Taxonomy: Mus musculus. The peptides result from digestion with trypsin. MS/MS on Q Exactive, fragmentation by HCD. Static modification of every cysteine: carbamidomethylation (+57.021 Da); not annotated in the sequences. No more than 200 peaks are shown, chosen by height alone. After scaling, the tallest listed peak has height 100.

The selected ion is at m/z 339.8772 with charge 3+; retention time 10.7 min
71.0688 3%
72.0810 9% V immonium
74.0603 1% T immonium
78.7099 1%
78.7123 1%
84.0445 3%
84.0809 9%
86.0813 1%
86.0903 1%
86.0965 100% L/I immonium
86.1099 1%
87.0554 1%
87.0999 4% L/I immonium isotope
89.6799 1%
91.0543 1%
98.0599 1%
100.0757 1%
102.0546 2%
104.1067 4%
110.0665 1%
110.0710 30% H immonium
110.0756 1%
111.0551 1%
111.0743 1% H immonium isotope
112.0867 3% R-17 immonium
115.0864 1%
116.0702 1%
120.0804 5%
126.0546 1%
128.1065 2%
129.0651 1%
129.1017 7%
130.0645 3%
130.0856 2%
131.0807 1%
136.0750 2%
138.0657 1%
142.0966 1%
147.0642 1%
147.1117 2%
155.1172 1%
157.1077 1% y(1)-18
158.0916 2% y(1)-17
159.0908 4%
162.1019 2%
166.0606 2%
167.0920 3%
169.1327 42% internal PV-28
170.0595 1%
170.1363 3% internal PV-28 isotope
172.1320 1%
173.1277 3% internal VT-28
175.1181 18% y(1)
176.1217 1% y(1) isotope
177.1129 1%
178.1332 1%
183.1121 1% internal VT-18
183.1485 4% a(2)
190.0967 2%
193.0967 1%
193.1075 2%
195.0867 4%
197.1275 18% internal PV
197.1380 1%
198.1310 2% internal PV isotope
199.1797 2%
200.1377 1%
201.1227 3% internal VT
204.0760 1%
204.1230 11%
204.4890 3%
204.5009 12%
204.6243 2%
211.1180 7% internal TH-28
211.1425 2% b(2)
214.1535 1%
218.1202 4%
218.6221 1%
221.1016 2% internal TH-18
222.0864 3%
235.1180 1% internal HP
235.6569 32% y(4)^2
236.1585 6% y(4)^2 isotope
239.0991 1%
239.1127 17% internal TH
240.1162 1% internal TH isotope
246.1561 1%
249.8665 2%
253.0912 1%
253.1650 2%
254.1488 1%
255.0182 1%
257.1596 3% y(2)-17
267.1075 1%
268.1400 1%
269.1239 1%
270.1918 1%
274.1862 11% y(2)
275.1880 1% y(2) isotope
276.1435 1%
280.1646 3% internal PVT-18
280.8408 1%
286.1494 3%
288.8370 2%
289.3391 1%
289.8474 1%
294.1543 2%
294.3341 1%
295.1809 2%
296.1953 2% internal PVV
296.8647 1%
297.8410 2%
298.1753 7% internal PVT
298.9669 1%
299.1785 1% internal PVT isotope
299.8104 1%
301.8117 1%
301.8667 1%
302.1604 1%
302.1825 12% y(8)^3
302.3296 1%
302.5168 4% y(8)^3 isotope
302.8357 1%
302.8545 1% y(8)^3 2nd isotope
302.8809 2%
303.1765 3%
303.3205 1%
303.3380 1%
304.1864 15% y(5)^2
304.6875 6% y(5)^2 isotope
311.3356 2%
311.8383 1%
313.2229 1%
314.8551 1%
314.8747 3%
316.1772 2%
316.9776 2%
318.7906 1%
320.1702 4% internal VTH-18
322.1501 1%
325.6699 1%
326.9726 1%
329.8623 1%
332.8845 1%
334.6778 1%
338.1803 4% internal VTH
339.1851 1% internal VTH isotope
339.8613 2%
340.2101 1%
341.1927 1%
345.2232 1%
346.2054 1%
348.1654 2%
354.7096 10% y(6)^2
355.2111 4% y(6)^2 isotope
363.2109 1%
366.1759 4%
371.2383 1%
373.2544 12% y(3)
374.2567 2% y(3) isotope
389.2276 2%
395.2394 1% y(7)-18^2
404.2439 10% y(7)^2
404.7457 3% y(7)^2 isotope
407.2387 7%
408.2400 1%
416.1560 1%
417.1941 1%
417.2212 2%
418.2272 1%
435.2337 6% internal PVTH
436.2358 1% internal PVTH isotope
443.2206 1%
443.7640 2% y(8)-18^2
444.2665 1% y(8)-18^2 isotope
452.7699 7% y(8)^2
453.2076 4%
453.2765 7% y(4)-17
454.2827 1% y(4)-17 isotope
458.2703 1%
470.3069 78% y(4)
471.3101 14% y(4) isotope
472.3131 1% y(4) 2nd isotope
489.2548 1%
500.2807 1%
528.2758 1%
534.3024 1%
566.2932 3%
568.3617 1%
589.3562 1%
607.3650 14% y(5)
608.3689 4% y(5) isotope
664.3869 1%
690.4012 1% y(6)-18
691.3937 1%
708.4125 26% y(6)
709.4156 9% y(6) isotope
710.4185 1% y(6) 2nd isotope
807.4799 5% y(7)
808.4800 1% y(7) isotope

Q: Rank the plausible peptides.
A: LPVTHPVVR
Conf.: 0.99